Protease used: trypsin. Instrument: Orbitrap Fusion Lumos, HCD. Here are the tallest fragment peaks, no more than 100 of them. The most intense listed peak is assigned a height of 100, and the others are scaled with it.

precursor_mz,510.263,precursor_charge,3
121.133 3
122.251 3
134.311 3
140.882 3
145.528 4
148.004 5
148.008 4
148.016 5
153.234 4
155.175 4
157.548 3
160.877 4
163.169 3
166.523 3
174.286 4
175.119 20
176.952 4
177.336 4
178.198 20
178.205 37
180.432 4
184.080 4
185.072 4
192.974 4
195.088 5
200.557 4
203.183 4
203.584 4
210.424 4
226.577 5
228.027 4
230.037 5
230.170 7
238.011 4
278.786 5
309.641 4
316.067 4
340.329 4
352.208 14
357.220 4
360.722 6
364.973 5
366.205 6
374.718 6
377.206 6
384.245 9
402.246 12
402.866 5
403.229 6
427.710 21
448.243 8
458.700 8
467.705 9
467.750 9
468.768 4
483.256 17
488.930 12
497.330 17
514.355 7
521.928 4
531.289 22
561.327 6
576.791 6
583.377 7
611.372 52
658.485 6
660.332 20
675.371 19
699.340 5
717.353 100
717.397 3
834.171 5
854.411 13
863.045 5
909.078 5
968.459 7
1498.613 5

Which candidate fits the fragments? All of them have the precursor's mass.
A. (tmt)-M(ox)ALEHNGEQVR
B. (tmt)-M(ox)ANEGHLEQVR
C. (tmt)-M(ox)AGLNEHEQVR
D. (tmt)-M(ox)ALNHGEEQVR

The answer is D.

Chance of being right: 99%
What each peak is:
175.119: y1 +R
402.246: y3 +QV
531.289: y4 +E
660.332: y5 +E
717.353: y6 +G
854.411: y7 +H
427.710: y7²⁺
968.459: y8 +N
576.791: y10²⁺ +AL
377.206: b1 +(tmt)-M(ox)
448.243: b2 +A
561.327: b3 +L
675.371: b4 +N
699.340: y6-H2O
384.245: b2-CH4SO
497.330: b3-CH4SO
611.372: b4-CH4SO
488.930: precursor-CH4SO³⁺
230.170: cleaved tag